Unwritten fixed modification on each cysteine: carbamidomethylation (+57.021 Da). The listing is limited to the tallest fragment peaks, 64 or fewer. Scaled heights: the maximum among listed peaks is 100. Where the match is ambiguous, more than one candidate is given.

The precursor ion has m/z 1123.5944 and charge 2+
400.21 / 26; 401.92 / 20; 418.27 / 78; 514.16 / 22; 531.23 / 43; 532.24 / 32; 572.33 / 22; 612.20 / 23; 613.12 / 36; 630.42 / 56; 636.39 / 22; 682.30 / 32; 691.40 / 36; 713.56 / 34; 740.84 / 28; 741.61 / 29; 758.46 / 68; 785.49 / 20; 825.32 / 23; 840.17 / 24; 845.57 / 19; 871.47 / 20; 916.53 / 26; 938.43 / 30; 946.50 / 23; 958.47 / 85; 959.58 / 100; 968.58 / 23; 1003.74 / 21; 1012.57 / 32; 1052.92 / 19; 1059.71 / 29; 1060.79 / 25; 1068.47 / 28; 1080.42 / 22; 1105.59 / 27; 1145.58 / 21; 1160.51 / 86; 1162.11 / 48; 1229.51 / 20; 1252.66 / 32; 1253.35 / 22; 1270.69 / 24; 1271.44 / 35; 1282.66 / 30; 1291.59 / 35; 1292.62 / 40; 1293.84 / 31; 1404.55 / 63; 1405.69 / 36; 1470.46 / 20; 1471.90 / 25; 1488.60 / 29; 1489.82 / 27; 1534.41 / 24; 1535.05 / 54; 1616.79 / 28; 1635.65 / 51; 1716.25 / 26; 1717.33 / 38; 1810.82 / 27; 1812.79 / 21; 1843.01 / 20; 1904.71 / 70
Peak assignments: y3 418.27 | y4 531.23 | y5 630.42 | y6 758.46 | y7 871.47 | y8 958.47 | y9 1059.71 | y10 1160.51 | y11 1291.59 | y12 1404.55 | b7 612.20 | b8 713.56 | b15 1488.60 | b16 1616.79 | y3-H2O 400.21 | y4-NH3 514.16 | b11-H2O 1068.47 | b13-H2O 1270.69 | b18-H2O 1810.82 | y9 iso1 1060.79 | y12 iso1 1405.69
Candidate sequences:
1. AVTAPTATEIMTTSIQVLENR (0.99)
Modifications: none
Calculated mass: 2245.1624 Da
Precursor error: +5.3 ppm
Explained intensity: 40%
Bond coverage: 12 of 20
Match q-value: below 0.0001
Source protein: NTE family protein RssA (rssA, P0AFR0)
Location: 225-245
Organism: Escherichia coli
Measured neutral mass: 2245.174 Da
Order taken from the database: A1-A7, E19-R21

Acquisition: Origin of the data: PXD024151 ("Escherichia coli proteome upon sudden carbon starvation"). Source organism: Escherichia coli. Sample conditions: material: cells. Proteins were cut into peptides with trypsin. The instrument was LTQ Orbitrap Elite, and the fragmentation method was CID. Low-resolution MS/MS; allow 0.5 m/z on fragment masses.